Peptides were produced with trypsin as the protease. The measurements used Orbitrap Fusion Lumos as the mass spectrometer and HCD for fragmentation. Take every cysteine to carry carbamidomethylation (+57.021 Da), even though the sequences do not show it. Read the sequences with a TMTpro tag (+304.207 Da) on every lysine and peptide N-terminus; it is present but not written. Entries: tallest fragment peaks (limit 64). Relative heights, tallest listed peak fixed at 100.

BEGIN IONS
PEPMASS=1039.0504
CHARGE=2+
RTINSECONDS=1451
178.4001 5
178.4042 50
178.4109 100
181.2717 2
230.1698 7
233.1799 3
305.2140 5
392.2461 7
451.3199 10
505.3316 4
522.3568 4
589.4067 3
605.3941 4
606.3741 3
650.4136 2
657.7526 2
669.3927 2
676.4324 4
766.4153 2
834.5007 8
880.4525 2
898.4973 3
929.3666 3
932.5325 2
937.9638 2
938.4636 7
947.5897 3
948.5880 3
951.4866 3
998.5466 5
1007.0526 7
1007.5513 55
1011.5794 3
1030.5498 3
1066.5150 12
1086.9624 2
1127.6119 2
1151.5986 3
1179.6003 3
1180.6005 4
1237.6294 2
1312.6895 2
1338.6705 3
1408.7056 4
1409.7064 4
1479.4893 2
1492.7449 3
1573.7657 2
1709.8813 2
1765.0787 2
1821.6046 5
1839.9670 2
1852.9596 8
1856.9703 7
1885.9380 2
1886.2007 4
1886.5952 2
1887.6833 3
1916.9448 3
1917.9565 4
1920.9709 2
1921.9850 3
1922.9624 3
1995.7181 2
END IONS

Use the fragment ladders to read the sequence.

Precursor: m/z 1039.0504; charge: 2+; neutral mass: 2076.086 Da.

The y-ion series, read from the C-terminus, with a start of 19.018 (water plus a proton):
y1 451.3199: +432.3021 = K(+304.21)
y2 522.3568: +71.0369 = A
y3 669.3927: +147.0359 = M(+15.99)
y? 898.4973: +229.1046 = perhaps Q + T (order unknown)
y? 1011.5794: +113.0821 = L/I
How far from the last y ion to MH+? 1065.51 = a gap, not read here

Series: b; read from: N-terminus; start: a proton (1.007):
b1 392.2461: +391.2388 = S with the terminal +304.21
b2 505.3316: +113.0855 = L/I
b3 606.3741: +101.0425 = T
b4 766.4153: +160.0412 = C(+57.02)
b? 880.4525: +114.0372 = a gap consistent with N, or G + G
b? 951.4866: +71.0341 = A
b? 1066.5150: +115.0284 = D
b? 1179.6003: +113.0853 = L/I
b? 1408.7056: +229.1053 = perhaps Q + T (order unknown)
Last b ion to MH+ minus water: 650.38 = a gap, not read here

Combined: SLTC[114.0372 Da]ADL[229.1053 Da]M(ox)AK. These steps give only the mass of each gap. I and L are not distinguished.

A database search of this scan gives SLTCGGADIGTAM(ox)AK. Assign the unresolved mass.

GG accounts for the 114.0372 gap (calc. 114.043).
GTA accounts for the 229.1053 gap (calc. 229.106).
Its calculated mass is 2076.084 Da, and the precursor gives 2076.086.

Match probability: 0.99
Peaks accounted for: 1066.52 = b8, 451.32 = y1, 834.50 = y6-64, 392.25 = b1, 1007.05 = precursor-64^2, 305.21 = intact tag, 522.36 = y2, 1180.60 = b9 iso1, 605.39 = y3-64, 676.43 = y4-64, 1409.71 = b12 iso1, 505.33 = b2, 1408.71 = b12, 951.49 = b7, 898.50 = y6, 606.37 = b3, 948.59 = y7-64 iso1, 1179.60 = b9, 1151.60 = a9, 947.59 = y7-64, 1011.58 = y7, 766.42 = b4, 669.39 = y3, 880.45 = b6